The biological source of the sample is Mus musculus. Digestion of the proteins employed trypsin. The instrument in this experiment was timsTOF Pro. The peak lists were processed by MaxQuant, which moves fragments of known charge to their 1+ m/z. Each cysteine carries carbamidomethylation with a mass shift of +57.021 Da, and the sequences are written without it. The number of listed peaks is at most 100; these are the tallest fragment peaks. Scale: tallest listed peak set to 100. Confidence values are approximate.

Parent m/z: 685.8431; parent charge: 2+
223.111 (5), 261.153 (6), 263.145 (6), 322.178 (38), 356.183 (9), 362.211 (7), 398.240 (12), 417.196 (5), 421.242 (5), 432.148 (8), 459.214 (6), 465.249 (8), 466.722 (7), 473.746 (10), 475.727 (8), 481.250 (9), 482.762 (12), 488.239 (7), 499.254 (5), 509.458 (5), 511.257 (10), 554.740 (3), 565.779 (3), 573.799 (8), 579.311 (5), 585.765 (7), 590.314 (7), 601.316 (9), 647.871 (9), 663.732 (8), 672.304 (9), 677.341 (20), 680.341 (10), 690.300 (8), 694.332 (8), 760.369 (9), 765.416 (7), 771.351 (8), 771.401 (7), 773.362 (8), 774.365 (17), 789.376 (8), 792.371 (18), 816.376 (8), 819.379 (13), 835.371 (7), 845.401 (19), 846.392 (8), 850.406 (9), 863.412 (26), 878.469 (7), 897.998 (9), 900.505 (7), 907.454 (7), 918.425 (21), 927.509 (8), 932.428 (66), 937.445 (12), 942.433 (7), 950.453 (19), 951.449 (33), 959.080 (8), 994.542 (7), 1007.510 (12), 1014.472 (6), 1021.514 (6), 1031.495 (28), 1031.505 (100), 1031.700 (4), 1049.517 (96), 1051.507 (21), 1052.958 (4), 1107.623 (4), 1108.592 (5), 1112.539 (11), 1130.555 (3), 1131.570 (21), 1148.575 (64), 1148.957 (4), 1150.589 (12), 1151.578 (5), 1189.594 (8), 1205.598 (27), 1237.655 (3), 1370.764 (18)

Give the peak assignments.
y2 (223.111), y3 (322.178), internal SDK[+86.0368] (417.196), y4 (421.242), b8-H2O²⁺ (466.722), b8²⁺ (475.727), b10-H2O²⁺ (565.779), y6 (579.311), b5 (677.341), y7 (694.332), b6-H2O (774.365), b6 (792.371), b7-H2O (845.401), b7-NH3 (846.392), b7 (863.412), b8-H2O (932.428), b8 (950.453), a9 (1021.514), b9-H2O (1031.505), b9 (1049.517), b10-H2O (1130.555), b10-NH3 (1131.570), b10 (1148.575), b11 (1205.598)

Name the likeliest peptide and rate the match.
* FISDK[+86.0368]DASVVGF	90%